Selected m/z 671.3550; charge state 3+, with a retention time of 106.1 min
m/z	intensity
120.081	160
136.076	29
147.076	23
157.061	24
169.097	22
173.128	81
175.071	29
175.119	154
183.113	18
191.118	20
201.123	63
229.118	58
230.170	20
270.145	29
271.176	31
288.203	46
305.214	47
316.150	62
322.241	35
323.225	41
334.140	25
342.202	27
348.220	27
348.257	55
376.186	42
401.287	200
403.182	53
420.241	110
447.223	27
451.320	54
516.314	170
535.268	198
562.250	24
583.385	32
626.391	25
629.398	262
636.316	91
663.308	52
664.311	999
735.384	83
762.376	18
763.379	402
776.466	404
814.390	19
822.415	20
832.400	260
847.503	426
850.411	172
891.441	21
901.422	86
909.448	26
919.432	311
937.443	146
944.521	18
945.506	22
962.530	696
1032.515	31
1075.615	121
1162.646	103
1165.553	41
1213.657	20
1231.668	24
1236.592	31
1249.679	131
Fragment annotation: 120.08 = immonium F, 147.08 = internal-SS-CO, 157.06 = internal-SS-H2O, 173.13 = internal-SL-CO, 175.07 = internal-SS, 175.12 = y1, 183.11 = internal-SL-H2O, 201.12 = internal-SL, 229.12 = internal-EV, 271.18 = y2-NH3, 288.20 = y2, 305.21 = cleaved tag, 316.15 = internal-EVS, 334.14 = internal-DAF, 342.20 = internal-LDL, 376.19 = internal-FLD, 401.29 = y3, 403.18 = internal-EVSS, 420.24 = b1, 447.22 = internal-LDAF, 516.31 = y4, 535.27 = b2, 629.40 = y5, 636.32 = a3, 664.31 = b3, 735.38 = a4, 763.38 = b4, 776.47 = y6, 822.42 = a5, 832.40 = b5-H2O, 847.50 = y7, 850.41 = b5, 909.45 = a6, 919.43 = b6-H2O, 937.44 = b6, 944.52 = y8-H2O, 945.51 = y8-NH3, 962.53 = y8, 1032.52 = b7-H2O, 1075.62 = y9, 1162.65 = y10, 1165.55 = b8, 1231.67 = y11-H2O, 1236.59 = b9, 1249.68 = y11
Plausible peptides:
1. (+304.21)-N(+0.98)DEVSSLDAFLDLIR (prob. 99%)
Chemical formula: C82[13C]7H143N19[15N]2O31; Precursor error: -0.1 ppm; Explained intensity: 91%; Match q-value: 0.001; Observed mass: 2011.043 Da; Order not shown by the fragments: none

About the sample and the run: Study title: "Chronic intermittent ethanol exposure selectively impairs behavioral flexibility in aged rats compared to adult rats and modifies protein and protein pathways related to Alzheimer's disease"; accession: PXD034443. The analysed material came from Rattus norvegicus. Conditions of this sample: material: hippocampus; time: aged (70 weeks old at start); tmt mix: ethanol gavage and water gavage rats; fraction: 22. Enzymatic digestion was performed using trypsin. Analysis was carried out on Q Exactive HF.